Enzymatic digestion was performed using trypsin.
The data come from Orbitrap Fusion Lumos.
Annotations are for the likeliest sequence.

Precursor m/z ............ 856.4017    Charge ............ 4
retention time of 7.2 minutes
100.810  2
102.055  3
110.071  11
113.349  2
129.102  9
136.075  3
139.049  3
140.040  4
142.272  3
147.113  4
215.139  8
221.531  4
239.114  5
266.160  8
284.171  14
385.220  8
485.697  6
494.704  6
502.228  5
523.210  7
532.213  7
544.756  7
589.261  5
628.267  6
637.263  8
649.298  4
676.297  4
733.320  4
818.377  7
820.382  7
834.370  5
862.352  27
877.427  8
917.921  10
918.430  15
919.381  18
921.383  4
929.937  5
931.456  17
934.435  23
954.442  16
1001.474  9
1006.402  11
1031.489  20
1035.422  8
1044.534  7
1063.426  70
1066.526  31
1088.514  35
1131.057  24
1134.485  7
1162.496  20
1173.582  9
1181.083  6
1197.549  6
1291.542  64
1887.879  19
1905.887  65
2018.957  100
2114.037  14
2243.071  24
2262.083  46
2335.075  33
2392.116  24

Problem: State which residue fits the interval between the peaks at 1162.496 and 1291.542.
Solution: Here the gap is 129.046, a match for glutamate (E) with its residue mass of 129.043.

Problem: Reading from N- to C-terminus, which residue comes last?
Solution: K = lysine.

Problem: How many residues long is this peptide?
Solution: 33 residues in total.

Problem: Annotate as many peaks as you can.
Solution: 102.055 E immonium, 110.071 H immonium, 129.102 y1-H2O+, 136.075 Y immonium, 147.113 y1+, 239.114 int. TH, 266.160 y2-H2O+, 284.171 y2+, 385.220 y3+, 494.704 b10-H2O++, 502.228 b4+, 523.210 b11-H2O++, 532.213 b11++, 544.756 y11++, 589.261 b5+, 637.263 b13-H2O++, 676.297 b6+, 733.320 b7+, 820.382 y7+, 862.352 b8+, 877.427 y8+, 917.921 y17++, 918.430 y17++ M+1, 919.381 b9+, 929.937 b18++, 934.435 y9+, 1001.474 y19-NH3++, 1006.402 b10+, 1031.489 y10+, 1063.426 b11+, 1066.526 y20++, 1088.514 y11+, 1131.057 y21++, 1162.496 b12+, 1291.542 b13+, 1887.879 y18-H2O+, 1905.887 y18+, 2018.957 y19+, 2114.037 y20-H2O+, 2243.071 y21-H2O+, 2335.075 b22+, 2392.116 b23+

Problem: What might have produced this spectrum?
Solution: SREESSGEGSGVEILANRPYTDGPGGSGQYTHK, 0.99